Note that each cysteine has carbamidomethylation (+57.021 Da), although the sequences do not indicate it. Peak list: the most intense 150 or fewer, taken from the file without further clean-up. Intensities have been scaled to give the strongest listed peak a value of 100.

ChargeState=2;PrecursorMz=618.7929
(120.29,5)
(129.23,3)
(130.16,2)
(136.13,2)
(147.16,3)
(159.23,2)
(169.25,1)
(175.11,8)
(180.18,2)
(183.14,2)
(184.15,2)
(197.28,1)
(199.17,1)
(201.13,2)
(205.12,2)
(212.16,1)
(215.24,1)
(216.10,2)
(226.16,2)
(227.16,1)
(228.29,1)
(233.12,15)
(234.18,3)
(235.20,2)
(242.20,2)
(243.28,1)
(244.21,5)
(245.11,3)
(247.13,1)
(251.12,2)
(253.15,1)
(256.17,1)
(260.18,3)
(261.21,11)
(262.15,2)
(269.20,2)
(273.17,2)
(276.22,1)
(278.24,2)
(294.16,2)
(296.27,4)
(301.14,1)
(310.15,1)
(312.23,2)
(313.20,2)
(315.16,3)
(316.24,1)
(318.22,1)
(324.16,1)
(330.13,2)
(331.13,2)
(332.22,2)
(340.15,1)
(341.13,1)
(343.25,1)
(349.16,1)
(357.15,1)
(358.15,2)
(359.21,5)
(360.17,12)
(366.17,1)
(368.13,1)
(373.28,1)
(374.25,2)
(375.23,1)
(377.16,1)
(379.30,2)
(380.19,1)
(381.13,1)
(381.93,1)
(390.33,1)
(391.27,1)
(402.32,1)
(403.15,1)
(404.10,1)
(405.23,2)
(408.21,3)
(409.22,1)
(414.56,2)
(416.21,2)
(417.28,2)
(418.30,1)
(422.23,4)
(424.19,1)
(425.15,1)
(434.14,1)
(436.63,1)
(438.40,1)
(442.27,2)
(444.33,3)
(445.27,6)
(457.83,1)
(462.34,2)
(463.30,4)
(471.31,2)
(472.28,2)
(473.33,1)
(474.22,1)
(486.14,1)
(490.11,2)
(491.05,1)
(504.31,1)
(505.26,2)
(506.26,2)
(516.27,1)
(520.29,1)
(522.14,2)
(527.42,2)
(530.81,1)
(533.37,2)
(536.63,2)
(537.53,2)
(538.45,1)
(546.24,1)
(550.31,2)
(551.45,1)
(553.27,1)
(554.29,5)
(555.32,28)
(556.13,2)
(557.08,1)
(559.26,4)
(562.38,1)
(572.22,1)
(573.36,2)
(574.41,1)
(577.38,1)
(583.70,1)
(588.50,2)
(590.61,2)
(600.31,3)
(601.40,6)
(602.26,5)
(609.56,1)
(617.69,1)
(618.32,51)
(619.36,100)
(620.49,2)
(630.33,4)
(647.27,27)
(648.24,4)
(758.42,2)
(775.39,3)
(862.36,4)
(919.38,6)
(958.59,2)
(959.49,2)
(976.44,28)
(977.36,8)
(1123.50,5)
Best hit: LFGGSQPQSCR, 99%
Calculated mass: 1235.5717 Da; Share of listed intensity explained: 25%; Bond coverage: 9 of 10; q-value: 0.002; From protein: Kelch-like protein 7 (KLHL7, Q8IXQ5); Location: 297-307; Protein's organism: Homo sapiens; Peptide ends: one end was not made by the enzyme
Explained peaks: 175.11 is y(1), 233.12 is a(2), 261.21 is b(2), 315.16 is y(5)-H2O^2+, 318.22 is b(3), 357.15 is b(4)-H2O, 358.15 is b(4)-NH3, 422.23 is y(3), 444.33 is b(5)-H2O, 550.31 is y(4), 630.33 is y(5)-NH3, 647.27 is y(5), 648.24 is y(5) iso1, 775.39 is y(6), 862.36 is y(7), 919.38 is y(8), 976.44 is y(9), 977.36 is y(9) iso1, 1123.50 is y(10)

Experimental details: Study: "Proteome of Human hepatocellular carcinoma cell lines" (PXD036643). The sample was sourced from Homo sapiens. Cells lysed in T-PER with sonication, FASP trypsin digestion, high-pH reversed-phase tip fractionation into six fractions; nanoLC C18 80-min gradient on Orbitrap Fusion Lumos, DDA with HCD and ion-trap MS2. Conditions of this sample: run type: fraction series; strain: HCCLM3; material: cultured cells; health: hepatocellular carcinoma; medium: DMEM with 10% fetal bovine serum; extract: whole-cell lysate tryptic peptides, high-pH reversed-phase fractionated; fraction: 4. Enzyme: trypsin. Fragmentation | HCD. MS2 resolution: low (0.5 m/z tolerance).